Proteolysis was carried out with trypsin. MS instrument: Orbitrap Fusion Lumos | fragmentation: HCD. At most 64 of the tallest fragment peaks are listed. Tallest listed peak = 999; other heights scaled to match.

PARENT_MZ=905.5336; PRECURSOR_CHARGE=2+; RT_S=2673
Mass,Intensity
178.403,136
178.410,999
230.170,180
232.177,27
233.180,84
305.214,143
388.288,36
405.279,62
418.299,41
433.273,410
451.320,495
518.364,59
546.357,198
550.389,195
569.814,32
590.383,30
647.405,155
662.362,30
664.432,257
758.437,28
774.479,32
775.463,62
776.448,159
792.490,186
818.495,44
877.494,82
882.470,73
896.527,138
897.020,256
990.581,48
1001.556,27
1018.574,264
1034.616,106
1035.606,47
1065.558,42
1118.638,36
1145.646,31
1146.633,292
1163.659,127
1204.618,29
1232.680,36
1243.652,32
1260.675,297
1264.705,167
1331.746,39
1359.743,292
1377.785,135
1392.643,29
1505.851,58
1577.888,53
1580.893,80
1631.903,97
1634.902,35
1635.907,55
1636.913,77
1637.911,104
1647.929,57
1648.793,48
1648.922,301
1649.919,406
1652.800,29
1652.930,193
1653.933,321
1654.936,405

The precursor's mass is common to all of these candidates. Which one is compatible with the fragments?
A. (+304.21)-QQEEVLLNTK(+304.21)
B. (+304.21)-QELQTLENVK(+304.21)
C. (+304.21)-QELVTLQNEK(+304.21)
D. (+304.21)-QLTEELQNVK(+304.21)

D fits best.

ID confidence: 99%
Ion assignments: 451.320 y1, 550.389 y2, 664.432 y3, 792.490 y4, 1034.616 y6, 1163.659 y7, 1264.705 y8, 1377.785 y9, 433.273 b1, 546.357 b2, 647.405 b3, 776.448 b4, 1018.574 b6, 1146.633 b7, 1260.675 b8, 1359.743 b9, 774.479 y4-H2O, 775.463 y4-NH3, 1145.646 y7-H2O, 758.437 b4-H2O, 1001.556 b6-NH3, 1243.652 b8-NH3, 405.279 a1, 518.364 a2, 990.581 a6, 1118.638 a7, 1232.680 a8, 1331.746 a9, 896.527 precursor-H2O^2, 897.020 precursor-NH3^2, 305.214 tag ion